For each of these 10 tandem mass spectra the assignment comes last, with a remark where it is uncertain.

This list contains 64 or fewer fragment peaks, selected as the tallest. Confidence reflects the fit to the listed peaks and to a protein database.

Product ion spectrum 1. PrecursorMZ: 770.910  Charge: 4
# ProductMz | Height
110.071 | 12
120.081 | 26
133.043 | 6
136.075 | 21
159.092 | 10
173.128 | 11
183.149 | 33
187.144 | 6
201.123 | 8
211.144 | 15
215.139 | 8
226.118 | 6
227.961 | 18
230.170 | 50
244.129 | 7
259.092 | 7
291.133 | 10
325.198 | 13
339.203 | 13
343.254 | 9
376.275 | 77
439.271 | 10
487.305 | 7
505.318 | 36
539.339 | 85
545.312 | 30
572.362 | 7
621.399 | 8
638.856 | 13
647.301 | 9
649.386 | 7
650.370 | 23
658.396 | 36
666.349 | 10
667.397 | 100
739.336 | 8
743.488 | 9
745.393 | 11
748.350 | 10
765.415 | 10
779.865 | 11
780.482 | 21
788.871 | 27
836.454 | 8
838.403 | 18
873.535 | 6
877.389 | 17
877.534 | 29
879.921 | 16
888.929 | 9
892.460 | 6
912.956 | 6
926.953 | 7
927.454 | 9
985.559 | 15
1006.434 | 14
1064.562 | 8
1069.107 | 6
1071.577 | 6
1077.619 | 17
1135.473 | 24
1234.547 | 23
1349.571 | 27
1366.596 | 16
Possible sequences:
1. AGEC(cam)TEEEVDK(tmt)VVTIISNPLQYK(tmt) (very likely)
Backbone bonds with an ion: 9 of 22
Matched peaks: 376.275 y1 | 539.339 y2 | 667.397 y3 | 780.482 y4 | 877.534 y5 | 439.271 y5^2 | 739.336 b11^2 | 788.871 b12^2 | 838.403 b13^2 | 888.929 b14^2 | 649.386 y3-18 | 650.370 y3-17 | 779.865 b12-18^2 | 879.921 b14-18^2 | 339.203 int(PLQ) | 572.362 int(VDK(tmt)) | 133.043 C(cam) immonium | 136.075 Y immonium | 230.170 whole tag

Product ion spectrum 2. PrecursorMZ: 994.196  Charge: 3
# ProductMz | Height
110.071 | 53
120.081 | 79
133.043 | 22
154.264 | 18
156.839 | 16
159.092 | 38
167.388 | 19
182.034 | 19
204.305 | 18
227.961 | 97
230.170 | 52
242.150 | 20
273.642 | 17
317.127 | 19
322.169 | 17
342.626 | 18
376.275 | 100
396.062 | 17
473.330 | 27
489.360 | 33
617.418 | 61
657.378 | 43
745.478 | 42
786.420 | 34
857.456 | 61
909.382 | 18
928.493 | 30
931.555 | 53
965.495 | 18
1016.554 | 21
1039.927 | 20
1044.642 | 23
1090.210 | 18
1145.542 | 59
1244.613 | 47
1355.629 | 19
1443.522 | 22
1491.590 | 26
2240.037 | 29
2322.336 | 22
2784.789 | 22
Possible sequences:
1. (tmt)-QALDEAAC(cam)GVFTNSEILWQQIK(tmt) picked at isotope +1 (near certain)
Backbone bonds with an ion: 12 of 21
Matched peaks: 376.275 y1 | 489.360 y2 | 617.418 y3 | 745.478 y4 | 931.555 y5 | 1044.642 y6 | 657.378 b4 | 786.420 b5 | 857.456 b6 | 928.493 b7 | 1145.542 b9 | 1244.613 b10 | 242.150 int(QI) | 317.127 int(C(cam)GV) | 120.081 F immonium | 133.043 C(cam) immonium | 159.092 W immonium | 230.170 whole tag

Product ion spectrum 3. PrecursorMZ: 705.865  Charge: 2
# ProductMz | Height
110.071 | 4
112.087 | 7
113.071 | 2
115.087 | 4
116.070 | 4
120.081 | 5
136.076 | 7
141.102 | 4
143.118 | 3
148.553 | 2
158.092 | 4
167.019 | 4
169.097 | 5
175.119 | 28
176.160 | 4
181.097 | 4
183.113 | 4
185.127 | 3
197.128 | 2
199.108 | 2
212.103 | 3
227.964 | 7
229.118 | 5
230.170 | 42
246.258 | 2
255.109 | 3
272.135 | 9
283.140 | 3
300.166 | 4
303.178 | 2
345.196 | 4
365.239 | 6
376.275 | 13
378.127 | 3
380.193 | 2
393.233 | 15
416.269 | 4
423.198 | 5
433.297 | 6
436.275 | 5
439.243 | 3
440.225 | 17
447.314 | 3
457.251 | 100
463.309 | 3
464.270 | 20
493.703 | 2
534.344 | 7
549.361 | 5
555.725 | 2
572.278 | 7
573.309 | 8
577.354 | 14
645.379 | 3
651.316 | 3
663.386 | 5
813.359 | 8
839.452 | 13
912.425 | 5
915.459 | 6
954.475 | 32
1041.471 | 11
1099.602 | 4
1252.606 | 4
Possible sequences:
1. (tmt)-YAIFDDPANR (near certain)
Backbone bonds with an ion: 6 of 9
Cleavage: one end was not made by the enzyme
Matched peaks: 175.119 y1 | 457.251 y4 | 572.278 y5 | 393.233 b1 | 464.270 b2 | 577.354 b3 | 839.452 b5 | 954.475 b6 | 158.092 y1-17 | 272.135 y2-17 | 439.243 y4-18 | 440.225 y4-17 | 365.239 a1 | 436.275 a2 | 549.361 a3 | 141.102 int(PA-28) | 169.097 int(PA) | 185.127 int(AI) | 283.140 int(PAN) | 378.127 int(FDD) | 112.087 R-17 immonium | 120.081 F immonium | 136.076 Y immonium | 230.170 whole tag

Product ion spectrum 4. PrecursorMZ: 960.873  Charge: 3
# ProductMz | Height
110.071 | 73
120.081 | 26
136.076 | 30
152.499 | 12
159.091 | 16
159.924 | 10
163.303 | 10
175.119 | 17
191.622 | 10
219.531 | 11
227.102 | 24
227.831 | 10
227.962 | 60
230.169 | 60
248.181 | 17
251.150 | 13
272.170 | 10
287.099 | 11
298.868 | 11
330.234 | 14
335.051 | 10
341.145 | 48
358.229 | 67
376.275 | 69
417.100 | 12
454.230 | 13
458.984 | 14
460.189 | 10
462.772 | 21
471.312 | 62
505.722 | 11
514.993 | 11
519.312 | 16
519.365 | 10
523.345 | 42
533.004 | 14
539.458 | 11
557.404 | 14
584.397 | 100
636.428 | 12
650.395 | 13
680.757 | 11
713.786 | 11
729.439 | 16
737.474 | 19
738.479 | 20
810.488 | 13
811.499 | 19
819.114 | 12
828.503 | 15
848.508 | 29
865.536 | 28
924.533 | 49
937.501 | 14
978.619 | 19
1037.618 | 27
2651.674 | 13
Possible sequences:
1. (tmt)-QLLPENLLAAADGNDHIQTIFK(tmt) picked at isotope +1 (near certain)
Backbone bonds with an ion: 12 of 21
Matched peaks: 376.275 y1 | 523.345 y2 | 636.428 y3 | 737.474 y4 | 865.536 y5 | 978.619 y6 | 358.229 b1 | 471.312 b2 | 584.397 b3 | 810.488 b5 | 924.533 b6 | 1037.618 b7 | 848.508 y5-17 | 330.234 a1 | 227.102 int(PE) | 251.150 int(HI) | 287.099 int(DGN) | 341.145 int(PEN) | 454.230 int(LPEN) | 110.071 H immonium | 120.081 F immonium | 230.169 whole tag | 738.479 y4+i

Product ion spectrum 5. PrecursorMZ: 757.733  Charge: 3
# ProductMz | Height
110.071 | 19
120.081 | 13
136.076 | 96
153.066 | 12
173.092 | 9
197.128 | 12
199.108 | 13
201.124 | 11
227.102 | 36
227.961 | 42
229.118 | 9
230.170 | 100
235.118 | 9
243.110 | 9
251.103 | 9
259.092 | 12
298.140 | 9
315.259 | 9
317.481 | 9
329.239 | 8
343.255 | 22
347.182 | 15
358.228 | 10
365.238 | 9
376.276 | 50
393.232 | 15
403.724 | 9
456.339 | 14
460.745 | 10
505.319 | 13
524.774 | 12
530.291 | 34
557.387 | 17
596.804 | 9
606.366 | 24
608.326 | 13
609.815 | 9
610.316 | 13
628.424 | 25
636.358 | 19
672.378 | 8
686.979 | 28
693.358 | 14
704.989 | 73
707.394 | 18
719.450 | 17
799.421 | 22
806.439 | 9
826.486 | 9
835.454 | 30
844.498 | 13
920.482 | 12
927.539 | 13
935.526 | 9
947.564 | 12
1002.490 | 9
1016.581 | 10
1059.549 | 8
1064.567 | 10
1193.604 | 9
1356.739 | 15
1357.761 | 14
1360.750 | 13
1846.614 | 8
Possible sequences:
1. (tmt)-YHYLNQGSMDILTEK(tmt) picked at isotope +1 (near certain)
Backbone bonds with an ion: 12 of 14
Matched peaks: 376.276 y1 | 505.319 y2 | 606.366 y3 | 719.450 y4 | 947.564 y6 | 393.232 b1 | 530.291 b2 | 693.358 b3 | 347.182 b3^2 | 806.439 b4 | 403.724 b4^2 | 920.482 b5 | 460.745 b5^2 | 524.774 b6^2 | 596.804 b8^2 | 365.238 a1 | 110.071 H immonium | 136.076 Y immonium | 230.170 whole tag

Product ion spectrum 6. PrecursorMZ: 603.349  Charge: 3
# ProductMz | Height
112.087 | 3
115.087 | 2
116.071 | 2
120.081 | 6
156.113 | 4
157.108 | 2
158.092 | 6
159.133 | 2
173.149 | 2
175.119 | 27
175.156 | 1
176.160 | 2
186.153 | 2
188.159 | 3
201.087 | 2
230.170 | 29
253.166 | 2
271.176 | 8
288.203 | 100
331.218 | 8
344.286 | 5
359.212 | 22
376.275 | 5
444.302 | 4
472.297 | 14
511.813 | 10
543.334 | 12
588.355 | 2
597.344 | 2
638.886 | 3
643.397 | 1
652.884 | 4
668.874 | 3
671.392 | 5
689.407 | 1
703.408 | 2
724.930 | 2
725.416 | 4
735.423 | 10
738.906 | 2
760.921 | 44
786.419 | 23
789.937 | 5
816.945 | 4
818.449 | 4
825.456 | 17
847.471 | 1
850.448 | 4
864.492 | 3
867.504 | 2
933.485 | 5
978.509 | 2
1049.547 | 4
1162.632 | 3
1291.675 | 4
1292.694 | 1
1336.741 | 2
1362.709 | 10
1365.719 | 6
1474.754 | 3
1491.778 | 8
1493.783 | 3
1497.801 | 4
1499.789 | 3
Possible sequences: unassigned

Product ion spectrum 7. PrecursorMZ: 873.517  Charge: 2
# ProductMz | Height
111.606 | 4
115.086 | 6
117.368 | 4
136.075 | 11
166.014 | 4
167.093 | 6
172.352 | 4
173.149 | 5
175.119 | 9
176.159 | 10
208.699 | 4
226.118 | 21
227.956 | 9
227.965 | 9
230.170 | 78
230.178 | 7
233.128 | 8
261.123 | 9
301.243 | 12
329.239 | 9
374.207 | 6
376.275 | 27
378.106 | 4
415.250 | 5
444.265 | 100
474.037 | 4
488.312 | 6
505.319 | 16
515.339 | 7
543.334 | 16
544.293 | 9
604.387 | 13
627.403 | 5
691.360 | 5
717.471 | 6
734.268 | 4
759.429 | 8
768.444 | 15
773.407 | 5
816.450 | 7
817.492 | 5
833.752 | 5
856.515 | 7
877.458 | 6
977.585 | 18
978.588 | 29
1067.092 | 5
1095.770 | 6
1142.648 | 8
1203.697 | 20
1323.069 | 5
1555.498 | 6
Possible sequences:
1. (tmt)-VDVPQPYIVEK(tmt) picked at isotope +1 (near certain)
Backbone bonds with an ion: 8 of 10
Matched peaks: 376.275 y1 | 505.319 y2 | 604.387 y3 | 717.471 y4 | 977.585 y6 | 329.239 b1 | 444.265 b2 | 543.334 b3 | 768.444 b5 | 301.243 a1 | 515.339 a3 | 226.118 int(PQ) | 233.128 int(PY-28) | 261.123 int(PY) | 374.207 int(PYI) | 136.075 Y immonium | 230.170 whole tag | 978.588 y6+i

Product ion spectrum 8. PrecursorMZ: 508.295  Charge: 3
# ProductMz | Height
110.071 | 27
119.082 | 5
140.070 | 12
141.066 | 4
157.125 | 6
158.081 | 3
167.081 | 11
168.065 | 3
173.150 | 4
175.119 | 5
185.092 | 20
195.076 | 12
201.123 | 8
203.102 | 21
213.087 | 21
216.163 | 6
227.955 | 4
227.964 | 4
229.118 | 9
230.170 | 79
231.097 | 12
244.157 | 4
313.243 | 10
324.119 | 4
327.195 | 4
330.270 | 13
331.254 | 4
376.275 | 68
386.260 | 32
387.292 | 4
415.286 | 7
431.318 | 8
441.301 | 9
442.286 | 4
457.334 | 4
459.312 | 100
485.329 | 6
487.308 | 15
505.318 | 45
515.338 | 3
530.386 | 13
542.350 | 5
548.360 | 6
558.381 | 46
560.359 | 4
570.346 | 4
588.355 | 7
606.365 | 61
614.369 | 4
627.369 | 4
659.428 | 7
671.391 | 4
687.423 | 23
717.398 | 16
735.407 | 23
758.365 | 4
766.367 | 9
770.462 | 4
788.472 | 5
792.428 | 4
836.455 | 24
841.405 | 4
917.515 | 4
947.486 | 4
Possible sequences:
1. TK(tmt)VETETEK(tmt) (near certain)
Backbone bonds with an ion: 7 of 8
Matched peaks: 376.275 y1 | 505.318 y2 | 606.365 y3 | 735.407 y4 | 836.455 y5 | 459.312 b2 | 558.381 b3 | 687.423 b4 | 788.472 b5 | 917.515 b6 | 487.308 y2-18 | 244.157 y2-18^2 | 588.355 y3-18 | 717.398 y4-18 | 947.486 y6-18 | 441.301 b2-18 | 442.286 b2-17 | 770.462 b5-18 | 431.318 a2 | 530.386 a3 | 659.428 a4 | 201.123 int(VE-28) | 203.102 int(ET-28) | 213.087 int(ET-18) | 229.118 int(VE) | 231.097 int(ET) | 457.334 int(K(tmt)V) | 230.170 whole tag

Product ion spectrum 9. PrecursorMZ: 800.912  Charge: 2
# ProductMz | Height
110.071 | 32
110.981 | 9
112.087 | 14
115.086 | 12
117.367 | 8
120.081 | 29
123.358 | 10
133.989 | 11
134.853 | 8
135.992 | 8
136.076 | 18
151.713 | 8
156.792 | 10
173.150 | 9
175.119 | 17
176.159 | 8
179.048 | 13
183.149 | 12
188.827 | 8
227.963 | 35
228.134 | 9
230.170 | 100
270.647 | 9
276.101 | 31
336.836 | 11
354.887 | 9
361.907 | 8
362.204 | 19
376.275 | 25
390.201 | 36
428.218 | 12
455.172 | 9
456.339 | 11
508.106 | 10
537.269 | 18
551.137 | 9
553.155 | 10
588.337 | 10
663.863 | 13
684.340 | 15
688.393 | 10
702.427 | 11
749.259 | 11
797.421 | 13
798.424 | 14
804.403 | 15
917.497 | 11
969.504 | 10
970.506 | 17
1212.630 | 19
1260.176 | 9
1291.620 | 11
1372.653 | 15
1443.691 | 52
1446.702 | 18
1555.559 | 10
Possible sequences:
1. (tmt)-C(cam)FFLTASLRPC(cam) (near certain)
Backbone bonds with an ion: 7 of 10
Cleavage: one end was not made by the enzyme
Matched peaks: 179.048 y1 | 276.101 y2 | 804.403 y7 | 390.201 b1 | 537.269 b2 | 684.340 b3 | 797.421 b4 | 969.504 b6 | 362.204 a1 | 112.087 R-17 immonium | 120.081 F immonium | 230.170 whole tag

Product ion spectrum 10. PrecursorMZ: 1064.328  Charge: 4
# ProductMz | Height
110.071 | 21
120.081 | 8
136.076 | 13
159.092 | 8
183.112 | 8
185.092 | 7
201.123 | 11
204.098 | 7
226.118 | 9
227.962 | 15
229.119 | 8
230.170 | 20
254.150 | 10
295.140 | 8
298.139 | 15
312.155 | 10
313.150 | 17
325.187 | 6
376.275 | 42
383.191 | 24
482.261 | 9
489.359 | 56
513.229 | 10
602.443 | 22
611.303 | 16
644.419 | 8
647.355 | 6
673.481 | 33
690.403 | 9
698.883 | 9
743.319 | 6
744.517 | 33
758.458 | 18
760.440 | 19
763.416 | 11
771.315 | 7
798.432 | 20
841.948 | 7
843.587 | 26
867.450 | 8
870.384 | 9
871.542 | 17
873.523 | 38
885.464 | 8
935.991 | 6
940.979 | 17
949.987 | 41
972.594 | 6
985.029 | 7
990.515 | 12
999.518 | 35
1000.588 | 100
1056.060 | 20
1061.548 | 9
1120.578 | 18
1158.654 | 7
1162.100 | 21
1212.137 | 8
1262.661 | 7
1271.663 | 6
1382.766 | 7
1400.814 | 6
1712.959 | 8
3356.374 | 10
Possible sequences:
1. (tmt)-TTNTILPTSHTQASSEVIETVTPSQAEEEVVAAIIK(tmt) picked at isotope +1 (near certain)
Backbone bonds with an ion: 21 of 35
Matched peaks: 376.275 y1 | 489.359 y2 | 602.443 y3 | 673.481 y4 | 744.517 y5 | 843.587 y6 | 1400.814 y11 | 1712.959 y14 | 1061.548 y28^3 | 647.355 b4 | 760.440 b5 | 873.523 b6 | 1158.654 b9 | 698.883 b11^2 | 798.432 b13^2 | 841.948 b14^2 | 885.464 b15^2 | 949.987 b16^2 | 999.518 b17^2 | 1056.060 b18^2 | 1120.578 b19^2 | 940.979 b16-18^2 | 990.515 b17-18^2 | 1162.100 b20-18^2 | 1212.137 b21-17^2 | 1262.661 b22-17^2 | 183.112 int(TV-18) | 185.092 int(PS) | 201.123 int(TV) | 229.119 int(EV) | 295.140 int(PSQ-18) | 313.150 int(PSQ) | 513.229 int(PSQAE) | 110.071 H immonium | 230.170 whole tag

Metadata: Organism of origin: Drosophila melanogaster. Experimental condition: material: embryos; time: 18-24 h after egg laying; extract: anti-HA immunoprecipitation; mixed conditions: BRWD3-HA IP and Oregon-R control IP, 3 replicates each. Digestion was done with trypsin. Mass spectrometer Orbitrap Fusion, fragmentation HCD.